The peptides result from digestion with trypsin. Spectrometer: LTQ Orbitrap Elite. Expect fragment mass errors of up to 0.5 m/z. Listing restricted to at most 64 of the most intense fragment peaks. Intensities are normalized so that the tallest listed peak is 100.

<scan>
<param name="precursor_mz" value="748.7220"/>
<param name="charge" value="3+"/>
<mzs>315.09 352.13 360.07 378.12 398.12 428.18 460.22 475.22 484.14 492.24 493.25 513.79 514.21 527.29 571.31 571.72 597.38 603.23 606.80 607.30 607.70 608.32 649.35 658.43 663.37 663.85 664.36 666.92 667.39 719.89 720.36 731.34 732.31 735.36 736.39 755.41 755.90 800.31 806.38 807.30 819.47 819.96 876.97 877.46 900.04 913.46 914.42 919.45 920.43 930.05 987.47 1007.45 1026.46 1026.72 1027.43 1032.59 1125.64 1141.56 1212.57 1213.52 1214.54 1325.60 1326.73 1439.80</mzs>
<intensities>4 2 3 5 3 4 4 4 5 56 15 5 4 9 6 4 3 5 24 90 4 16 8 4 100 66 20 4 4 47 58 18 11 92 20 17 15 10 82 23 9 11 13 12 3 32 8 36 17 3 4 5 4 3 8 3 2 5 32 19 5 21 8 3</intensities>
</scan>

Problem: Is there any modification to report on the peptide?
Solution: No modification to report.

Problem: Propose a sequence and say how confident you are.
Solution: VADQISDAILDAILAQDPYGR
Probability: 0.99

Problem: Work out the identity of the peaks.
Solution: y4 (492.24), y5 (607.30), y6 (735.36), y7 (806.38), y8 (919.45), y8²⁺ (460.22), y9 (1032.59), b5 (527.29), b8 (800.31), b9 (913.46), b10²⁺ (513.79), b11 (1141.56), b11²⁺ (571.31), b12 (1212.57), b12²⁺ (606.80), b13 (1325.60), b13²⁺ (663.37), b14²⁺ (720.36), b15²⁺ (755.41), b16²⁺ (819.47), b17²⁺ (876.97), y3-NH3 (378.12), y4-NH3 (475.22), b6-NH3 (597.38), y4+i (493.25), y6+i (736.39), y7+i (807.30), b9+i (914.42), y8+i (920.43), b12+i (1213.52), b13+i (1326.73)

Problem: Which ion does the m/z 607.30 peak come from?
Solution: The signal at m/z 607.30 is annotated y5: the last 5 residues (DPYGR), charge 1+.